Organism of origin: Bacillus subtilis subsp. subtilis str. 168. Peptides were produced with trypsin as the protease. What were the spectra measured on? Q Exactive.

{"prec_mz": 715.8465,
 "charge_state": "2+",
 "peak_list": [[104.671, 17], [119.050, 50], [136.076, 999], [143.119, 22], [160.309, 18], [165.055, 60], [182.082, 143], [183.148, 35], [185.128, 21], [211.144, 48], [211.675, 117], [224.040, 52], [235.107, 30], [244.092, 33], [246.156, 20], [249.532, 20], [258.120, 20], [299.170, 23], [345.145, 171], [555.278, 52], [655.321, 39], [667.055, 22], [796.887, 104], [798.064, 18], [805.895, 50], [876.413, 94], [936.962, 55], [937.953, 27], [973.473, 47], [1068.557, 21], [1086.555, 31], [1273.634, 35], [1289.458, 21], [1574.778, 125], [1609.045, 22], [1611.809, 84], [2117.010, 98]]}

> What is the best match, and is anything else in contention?
IANFETAEPLYY (99%)

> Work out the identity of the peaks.
immonium Y 136.076; y1 182.082; PL-CO internal 183.148; b2 185.128; PL internal 211.144; b3 299.170; y2 345.145; y4 555.278; b8 876.413; b9 973.473; b10-H2O 1068.557; b10 1086.555

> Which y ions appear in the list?
y1, y2 and y4.

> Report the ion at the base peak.
The peak at m/z 136.076 is the ion immonium Y, which here means the immonium ion of tyrosine.

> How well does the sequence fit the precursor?
Since the calculated m/z is 715.8456, the error works out to +1.3 ppm.